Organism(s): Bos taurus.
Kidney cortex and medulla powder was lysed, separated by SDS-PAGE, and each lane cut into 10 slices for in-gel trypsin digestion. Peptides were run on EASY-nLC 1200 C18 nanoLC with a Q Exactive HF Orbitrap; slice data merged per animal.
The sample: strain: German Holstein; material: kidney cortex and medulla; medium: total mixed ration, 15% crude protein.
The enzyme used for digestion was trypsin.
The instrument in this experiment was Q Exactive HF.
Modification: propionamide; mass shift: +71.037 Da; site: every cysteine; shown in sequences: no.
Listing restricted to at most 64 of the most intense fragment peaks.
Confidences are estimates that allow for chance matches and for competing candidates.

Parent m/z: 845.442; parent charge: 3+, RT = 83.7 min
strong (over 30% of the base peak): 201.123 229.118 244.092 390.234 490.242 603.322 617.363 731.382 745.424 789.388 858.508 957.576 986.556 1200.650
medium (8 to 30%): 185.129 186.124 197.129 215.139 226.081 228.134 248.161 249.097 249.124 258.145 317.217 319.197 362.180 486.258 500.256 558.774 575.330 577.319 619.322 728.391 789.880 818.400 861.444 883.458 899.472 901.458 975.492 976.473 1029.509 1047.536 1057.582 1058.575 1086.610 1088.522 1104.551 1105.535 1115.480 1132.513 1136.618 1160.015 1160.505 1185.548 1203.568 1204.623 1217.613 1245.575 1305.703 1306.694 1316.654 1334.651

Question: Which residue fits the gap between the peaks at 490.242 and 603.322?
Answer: A gap of 113.080 fits leucine or isoleucine (L/I), residue mass 113.084.

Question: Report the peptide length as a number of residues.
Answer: 23 residues.

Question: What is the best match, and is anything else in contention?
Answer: [Gln->pyro-Glu]-QHLQIQSTQSSLNEVIQNLAATK
Certainty: confident, 99%

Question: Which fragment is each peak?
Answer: y(2) at 248.16, y(3) at 319.20, y(4) at 390.23, y(6) at 617.36, y(7) at 745.42, y(8) at 858.51, y(9) at 957.58, y(10) at 1086.61, y(11) at 1200.65, b(2) at 249.10, b(3) at 362.18, b(4) at 490.24, b(5) at 603.32, b(6) at 731.38, b(7) at 818.40, b(9) at 1047.54, b(12) at 1334.65, b(14)++ at 789.39, y(7)-NH3 at 728.39, b(8)-H2O at 901.46, b(9)-H2O at 1029.51, b(10)-H2O++ at 558.77, b(11)-H2O at 1203.57, b(12)-H2O at 1316.65, a(5) at 575.33, LA internal at 185.13, SL internal at 201.12, NE-H2O internal at 226.08, LN internal at 228.13, NE internal at 244.09
Likely co-fragmented peptide: VETGVLKPGM[Oxidation]VVTFAPVNVTTEVK (3+), giving b(2) at 229.12, b(5) at 486.26, y(5) at 577.32, y(9) at 986.56, y(10) at 1057.58, y(12) at 1305.70